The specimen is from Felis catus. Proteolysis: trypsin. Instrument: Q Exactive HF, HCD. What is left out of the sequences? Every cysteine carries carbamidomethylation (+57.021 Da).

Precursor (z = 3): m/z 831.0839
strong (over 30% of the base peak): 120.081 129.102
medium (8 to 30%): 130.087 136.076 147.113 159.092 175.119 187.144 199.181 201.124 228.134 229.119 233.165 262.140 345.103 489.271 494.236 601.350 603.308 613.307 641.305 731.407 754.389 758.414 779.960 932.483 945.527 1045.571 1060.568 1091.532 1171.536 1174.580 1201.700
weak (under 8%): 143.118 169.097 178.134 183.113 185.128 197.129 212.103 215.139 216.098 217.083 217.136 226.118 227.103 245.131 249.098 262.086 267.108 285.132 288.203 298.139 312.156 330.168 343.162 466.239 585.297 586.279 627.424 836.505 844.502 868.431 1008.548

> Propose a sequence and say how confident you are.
{"LNEHFLNTSDFLDTIKNNLDK": "firm"}

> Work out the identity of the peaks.
m/z 120.08: imm F
m/z 129.10: y1-H2O
m/z 147.11: y1
m/z 731.41: y6
m/z 641.31: b5
m/z 130.09: y1-NH3
m/z 201.12: int. LD-CO
m/z 262.14: y2
m/z 1171.54: b10
m/z 1060.57: y9
m/z 603.31: y5
m/z 229.12: int. LD
m/z 187.14: int. TI-CO
m/z 494.24: b4
m/z 228.13: b2
m/z 489.27: y4
m/z 945.53: y8
m/z 613.31: a5
m/z 754.39: b6
m/z 216.10: int. NT
m/z 343.16: int. NLD
m/z 585.30: y5-H2O
m/z 267.11: int. EH
m/z 215.14: int. TI
m/z 586.28: b10^2
m/z 330.17: int. LDT
m/z 466.24: a4
m/z 868.43: b7
m/z 217.08: int. DT
m/z 312.16: b5-H2O^2
m/z 844.50: y7
m/z 249.10: int. EH-H2O
m/z 285.13: int. HF
m/z 197.13: int. TI-H2O

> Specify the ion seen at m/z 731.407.
m/z 731.407: y6, the last 6 residues (KNNLDK), charge 1+.

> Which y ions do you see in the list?
y1, y2, y4, y5, y6, y7, y8 and y9.

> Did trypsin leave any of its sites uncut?
1 skipped, after K16.